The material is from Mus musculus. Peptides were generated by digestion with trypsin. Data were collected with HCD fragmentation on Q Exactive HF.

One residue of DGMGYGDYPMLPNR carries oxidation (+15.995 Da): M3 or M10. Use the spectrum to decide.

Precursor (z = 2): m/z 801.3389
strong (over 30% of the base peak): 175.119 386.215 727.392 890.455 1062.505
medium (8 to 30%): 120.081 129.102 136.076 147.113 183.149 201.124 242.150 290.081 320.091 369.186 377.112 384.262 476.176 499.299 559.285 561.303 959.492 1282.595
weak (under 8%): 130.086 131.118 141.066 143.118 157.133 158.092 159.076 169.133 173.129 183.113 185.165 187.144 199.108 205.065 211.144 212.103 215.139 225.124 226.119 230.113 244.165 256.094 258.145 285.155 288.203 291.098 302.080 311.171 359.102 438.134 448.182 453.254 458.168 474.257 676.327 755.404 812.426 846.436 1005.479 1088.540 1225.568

It is M3, and not M10, that fits y6 at 727.392, y7 at 890.455 and y9 at 1062.505. Site assignment: M3 (DGM(+15.99)GYGDYPMLPNR).

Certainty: near certain, 99%
Fragment matches: immonium Y (136.076), y1-NH3 (158.092), y1 (175.119), int LP-CO (183.149), int GM(+15.99) (205.065), int LP (211.144), int PN (212.103), b3-CH4SO (256.094), b3-H2O (302.080), b3 (320.091), b4-H2O (359.102), y3-NH3 (369.186), b4 (377.112), y3 (386.215), b5-CH4SO (476.176), y4 (499.299), y6 (727.392), y7 (890.455), y8 (1005.479), y9 (1062.505), y10 (1225.568), y11 (1282.595)